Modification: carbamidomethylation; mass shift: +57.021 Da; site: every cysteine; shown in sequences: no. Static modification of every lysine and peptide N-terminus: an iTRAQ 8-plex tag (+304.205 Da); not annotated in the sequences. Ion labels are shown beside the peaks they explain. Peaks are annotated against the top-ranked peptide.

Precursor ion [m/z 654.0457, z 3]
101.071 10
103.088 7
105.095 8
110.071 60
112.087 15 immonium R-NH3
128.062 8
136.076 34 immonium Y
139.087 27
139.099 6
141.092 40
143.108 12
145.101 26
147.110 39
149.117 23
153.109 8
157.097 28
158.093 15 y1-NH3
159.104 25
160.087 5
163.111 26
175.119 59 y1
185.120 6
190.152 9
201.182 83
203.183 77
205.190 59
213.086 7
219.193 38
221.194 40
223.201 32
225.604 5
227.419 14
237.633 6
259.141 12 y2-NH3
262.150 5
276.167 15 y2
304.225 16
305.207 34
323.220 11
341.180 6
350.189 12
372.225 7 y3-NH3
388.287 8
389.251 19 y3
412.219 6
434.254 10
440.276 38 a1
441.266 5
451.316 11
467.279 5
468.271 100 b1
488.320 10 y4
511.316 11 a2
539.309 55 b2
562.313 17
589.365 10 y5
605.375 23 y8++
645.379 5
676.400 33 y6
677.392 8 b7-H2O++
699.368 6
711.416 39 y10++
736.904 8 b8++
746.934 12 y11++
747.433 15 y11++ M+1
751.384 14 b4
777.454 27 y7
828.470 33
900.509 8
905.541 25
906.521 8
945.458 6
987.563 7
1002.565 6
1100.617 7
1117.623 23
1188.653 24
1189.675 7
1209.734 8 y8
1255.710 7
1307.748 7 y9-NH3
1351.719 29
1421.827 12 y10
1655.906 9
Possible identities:
1. YAPDKTSTVLTR 99%
Mods: only the fixed ones | Molecular formula: C73[13C]14H146N22[15N]2O26 | Theoretical neutral mass: 1959.1250 Da | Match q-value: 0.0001 | Observed mass: 1959.115 Da

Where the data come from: Sample source (organism): Capra hircus. Experimental condition: strain: Anhui white goat; material: ovary; itraq mix: prepubertal and pubertal ovaries. Protein cleavage by trypsin. Which instrument? Q Exactive HF.